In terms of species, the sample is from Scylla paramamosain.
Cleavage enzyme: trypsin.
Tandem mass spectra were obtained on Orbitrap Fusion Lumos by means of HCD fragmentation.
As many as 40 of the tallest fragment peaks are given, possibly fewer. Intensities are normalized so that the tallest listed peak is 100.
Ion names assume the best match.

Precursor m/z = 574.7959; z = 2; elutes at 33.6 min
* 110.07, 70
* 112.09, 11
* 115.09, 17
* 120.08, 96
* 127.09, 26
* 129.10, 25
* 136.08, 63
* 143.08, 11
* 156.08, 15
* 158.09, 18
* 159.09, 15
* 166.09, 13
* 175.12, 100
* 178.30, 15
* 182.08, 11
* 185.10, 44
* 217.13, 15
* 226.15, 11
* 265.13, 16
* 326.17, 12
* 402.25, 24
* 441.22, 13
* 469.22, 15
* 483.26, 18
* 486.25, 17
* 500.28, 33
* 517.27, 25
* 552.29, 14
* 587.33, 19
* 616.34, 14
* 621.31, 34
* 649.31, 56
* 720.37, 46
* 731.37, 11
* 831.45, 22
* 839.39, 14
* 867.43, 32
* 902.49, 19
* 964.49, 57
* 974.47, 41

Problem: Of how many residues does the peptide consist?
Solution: It has 9 residues.

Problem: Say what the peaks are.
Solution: imm. R-NH3 112.09 | imm. F 120.08 | imm. Y 136.08 | y1-NH3 158.09 | y1 175.12 | b1 185.10 | b2-NH3 265.13 | int. PLD 326.17 | b4-NH3 469.22 | y4-NH3 483.26 | b4 486.25 | y4 500.28 | a5 621.31 | b5 649.31 | y6 720.37 | y7 867.43 | y8 964.49 | b8 974.47

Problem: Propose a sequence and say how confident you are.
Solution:
1) [+27.9949]-RPFGYPLDR, probability 90%

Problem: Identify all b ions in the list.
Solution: b1, b4, b5 and b8.